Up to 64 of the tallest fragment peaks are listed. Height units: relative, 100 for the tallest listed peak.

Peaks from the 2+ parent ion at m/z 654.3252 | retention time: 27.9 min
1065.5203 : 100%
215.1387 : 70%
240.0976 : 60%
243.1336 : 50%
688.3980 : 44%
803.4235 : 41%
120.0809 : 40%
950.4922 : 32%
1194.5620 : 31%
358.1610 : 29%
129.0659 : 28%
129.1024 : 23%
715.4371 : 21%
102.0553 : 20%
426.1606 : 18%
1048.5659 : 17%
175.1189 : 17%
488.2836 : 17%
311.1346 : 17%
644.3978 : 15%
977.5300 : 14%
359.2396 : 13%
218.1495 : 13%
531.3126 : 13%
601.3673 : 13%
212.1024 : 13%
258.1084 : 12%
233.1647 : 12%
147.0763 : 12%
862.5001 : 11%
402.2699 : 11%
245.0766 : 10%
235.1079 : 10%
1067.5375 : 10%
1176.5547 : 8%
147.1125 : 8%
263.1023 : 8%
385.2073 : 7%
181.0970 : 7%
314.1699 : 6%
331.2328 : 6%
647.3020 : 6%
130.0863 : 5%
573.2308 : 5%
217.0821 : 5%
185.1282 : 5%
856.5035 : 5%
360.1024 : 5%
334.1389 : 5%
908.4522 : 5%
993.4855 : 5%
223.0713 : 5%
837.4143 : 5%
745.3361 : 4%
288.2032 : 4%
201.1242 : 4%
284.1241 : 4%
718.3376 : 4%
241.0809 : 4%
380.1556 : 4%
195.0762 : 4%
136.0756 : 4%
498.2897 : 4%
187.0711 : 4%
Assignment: IEDFDSLEALR
Match confidence: 99%
Cleavages seen: 10 of 10
Observed mass: 1306.636 Da
Stretches of unproven order: none
Assignments:
1065.5203 : 100% <y9>
215.1387 : 70% <a2>
240.0976 : 60% <?>
243.1336 : 50% <b2>
688.3980 : 44% <y6>
803.4235 : 41% <y7>
120.0809 : 40% <imm F>
950.4922 : 32% <y8>
1194.5620 : 31% <y10>
358.1610 : 29% <b3>
129.0659 : 28% <?>
129.1024 : 23% <?>
715.4371 : 21% <?>
102.0553 : 20% <imm E>
426.1606 : 18% <?>
1048.5659 : 17% <?>
175.1189 : 17% <y1>
488.2836 : 17% <y4>
311.1346 : 17% <?>
644.3978 : 15% <?>
977.5300 : 14% <?>
359.2396 : 13% <y3>
218.1495 : 13% <?>
531.3126 : 13% <?>
601.3673 : 13% <y5>
212.1024 : 13% <?>
258.1084 : 12% <?>
233.1647 : 12% <?>
147.0763 : 12% <?>
862.5001 : 11% <?>
402.2699 : 11% <?>
245.0766 : 10% <internal-ED>
235.1079 : 10% <internal-DF-CO>
1067.5375 : 10% <?>
1176.5547 : 8% <y10-H2O>
147.1125 : 8% <?>
263.1023 : 8% <internal-DF>
385.2073 : 7% <?>
181.0970 : 7% <?>
314.1699 : 6% <internal-LEA>
331.2328 : 6% <?>
647.3020 : 6% <?>
130.0863 : 5% <?>
573.2308 : 5% <?>
217.0821 : 5% <internal-ED-CO>
185.1282 : 5% <internal-AL>
856.5035 : 5% <?>
360.1024 : 5% <?>
334.1389 : 5% <?>
908.4522 : 5% <?>
993.4855 : 5% <?>
223.0713 : 5% <?>
837.4143 : 5% <?>
745.3361 : 4% <?>
288.2032 : 4% <y2>
201.1242 : 4% <internal-SL>
284.1241 : 4% <?>
718.3376 : 4% <?>
241.0809 : 4% <?>
380.1556 : 4% <?>
195.0762 : 4% <?>
136.0756 : 4% <?>
498.2897 : 4% <?>
187.0711 : 4% <?>

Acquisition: Biological source: Homo sapiens. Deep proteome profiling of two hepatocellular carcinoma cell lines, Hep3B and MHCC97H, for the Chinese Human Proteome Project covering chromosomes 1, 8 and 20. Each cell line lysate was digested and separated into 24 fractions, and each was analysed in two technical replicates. Conditions of this sample: run type: fraction series; strain: Hep3B; material: cells; health: hepatocellular carcinoma; method: Q Exactive, data-dependent LC-MS/MS; fraction: fraction 24. Tandem mass spectra were obtained by HCD.